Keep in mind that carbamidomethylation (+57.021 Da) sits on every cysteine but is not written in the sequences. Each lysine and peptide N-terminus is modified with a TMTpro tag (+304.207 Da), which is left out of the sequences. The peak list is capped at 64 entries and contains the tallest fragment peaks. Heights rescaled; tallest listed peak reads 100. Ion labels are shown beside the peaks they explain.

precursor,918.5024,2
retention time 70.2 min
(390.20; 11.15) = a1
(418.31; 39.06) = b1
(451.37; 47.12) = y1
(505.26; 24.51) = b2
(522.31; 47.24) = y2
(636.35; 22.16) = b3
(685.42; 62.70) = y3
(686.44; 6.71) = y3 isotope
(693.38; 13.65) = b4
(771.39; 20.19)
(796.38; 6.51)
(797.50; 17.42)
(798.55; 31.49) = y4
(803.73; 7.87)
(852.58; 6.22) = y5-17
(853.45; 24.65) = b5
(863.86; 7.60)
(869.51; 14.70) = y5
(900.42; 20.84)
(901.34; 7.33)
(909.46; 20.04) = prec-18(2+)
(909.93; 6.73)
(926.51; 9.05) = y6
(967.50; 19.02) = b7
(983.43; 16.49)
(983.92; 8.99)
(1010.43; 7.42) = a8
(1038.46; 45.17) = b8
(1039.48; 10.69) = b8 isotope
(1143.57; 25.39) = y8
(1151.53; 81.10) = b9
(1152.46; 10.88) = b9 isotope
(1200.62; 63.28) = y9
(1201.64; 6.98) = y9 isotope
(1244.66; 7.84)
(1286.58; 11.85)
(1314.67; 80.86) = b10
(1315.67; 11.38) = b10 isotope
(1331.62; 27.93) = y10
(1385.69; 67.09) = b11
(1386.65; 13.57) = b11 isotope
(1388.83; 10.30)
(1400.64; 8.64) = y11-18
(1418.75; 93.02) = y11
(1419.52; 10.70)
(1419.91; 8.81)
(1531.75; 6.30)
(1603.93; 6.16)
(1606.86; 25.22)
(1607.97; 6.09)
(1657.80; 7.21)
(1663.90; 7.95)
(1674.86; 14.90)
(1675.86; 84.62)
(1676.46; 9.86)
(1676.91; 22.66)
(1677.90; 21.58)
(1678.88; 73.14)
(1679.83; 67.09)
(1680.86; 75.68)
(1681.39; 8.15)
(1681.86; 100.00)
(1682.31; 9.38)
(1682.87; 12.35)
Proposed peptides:
* LSMGCGGALYAK (0.99)
PTMs: only the fixed ones; Molecular formula: C68[13C]14H136N16[15N]4O22S2; Monoisotopic mass: 1834.9931 Da; Protein: Trypsin-like protease (KY5_1984c, A0A291Q5W9); Residues: 72-83; Taxon: Streptomyces formicae

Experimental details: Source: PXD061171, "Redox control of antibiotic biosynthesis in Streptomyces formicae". The material is from Streptomyces formicae. Conditions of this sample: material: whole-cell biomass; medium: SFM agar; time: 5 days growth. Digested with trypsin. The fragmentation method was CID, and the measurements were made on Orbitrap Eclipse. Fragments were measured at unit resolution, so match them within 0.5 m/z.